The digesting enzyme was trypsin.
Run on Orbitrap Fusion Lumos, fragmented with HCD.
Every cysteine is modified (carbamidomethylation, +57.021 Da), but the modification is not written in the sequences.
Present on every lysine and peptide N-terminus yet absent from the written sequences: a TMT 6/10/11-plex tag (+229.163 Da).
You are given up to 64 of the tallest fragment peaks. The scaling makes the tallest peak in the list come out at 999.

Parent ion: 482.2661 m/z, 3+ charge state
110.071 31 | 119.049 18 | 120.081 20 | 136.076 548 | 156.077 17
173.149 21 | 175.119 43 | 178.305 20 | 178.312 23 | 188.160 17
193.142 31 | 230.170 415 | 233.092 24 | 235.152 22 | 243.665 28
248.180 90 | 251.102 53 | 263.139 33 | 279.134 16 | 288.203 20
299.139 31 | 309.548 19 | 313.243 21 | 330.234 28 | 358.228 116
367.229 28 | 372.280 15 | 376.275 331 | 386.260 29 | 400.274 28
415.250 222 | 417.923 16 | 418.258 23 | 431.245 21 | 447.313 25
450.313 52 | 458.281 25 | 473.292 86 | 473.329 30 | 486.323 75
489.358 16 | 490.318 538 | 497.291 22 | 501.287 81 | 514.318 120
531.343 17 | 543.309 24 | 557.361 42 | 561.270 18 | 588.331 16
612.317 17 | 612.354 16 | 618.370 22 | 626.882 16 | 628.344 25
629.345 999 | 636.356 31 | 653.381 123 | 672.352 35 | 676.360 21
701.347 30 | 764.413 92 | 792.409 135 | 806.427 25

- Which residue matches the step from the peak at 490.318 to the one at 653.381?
  The spacing of 163.063 matches tyrosine (Y), whose residue mass is 163.063.

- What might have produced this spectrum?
  QGVDYYNK (confidence 0.99)

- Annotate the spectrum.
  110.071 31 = ? | 119.049 18 = ? | 120.081 20 = ? | 136.076 548 = imm(Y) | 156.077 17 = ?
173.149 21 = ? | 175.119 43 = ? | 178.305 20 = ? | 178.312 23 = ? | 188.160 17 = ?
193.142 31 = ? | 230.170 415 = cleaved tag | 233.092 24 = ? | 235.152 22 = ? | 243.665 28 = ?
248.180 90 = ? | 251.102 53 = ? | 263.139 33 = ? | 279.134 16 = ? | 288.203 20 = ?
299.139 31 = ? | 309.548 19 = ? | 313.243 21 = ? | 330.234 28 = a1 | 358.228 116 = b1
367.229 28 = ? | 372.280 15 = ? | 376.275 331 = y1 | 386.260 29 = ? | 400.274 28 = ?
415.250 222 = b2 | 417.923 16 = ? | 418.258 23 = ? | 431.245 21 = ? | 447.313 25 = ?
450.313 52 = ? | 458.281 25 = ? | 473.292 86 = y2-NH3 | 473.329 30 = ? | 486.323 75 = a3
489.358 16 = ? | 490.318 538 = y2 | 497.291 22 = b3-NH3 | 501.287 81 = ? | 514.318 120 = b3
531.343 17 = ? | 543.309 24 = ? | 557.361 42 = ? | 561.270 18 = ? | 588.331 16 = ?
612.317 17 = b4-NH3 | 612.354 16 = ? | 618.370 22 = ? | 626.882 16 = ? | 628.344 25 = ?
629.345 999 = b4 | 636.356 31 = y3-NH3 | 653.381 123 = y3 | 672.352 35 = ? | 676.360 21 = ?
701.347 30 = ? | 764.413 92 = a5 | 792.409 135 = b5 | 806.427 25 = ?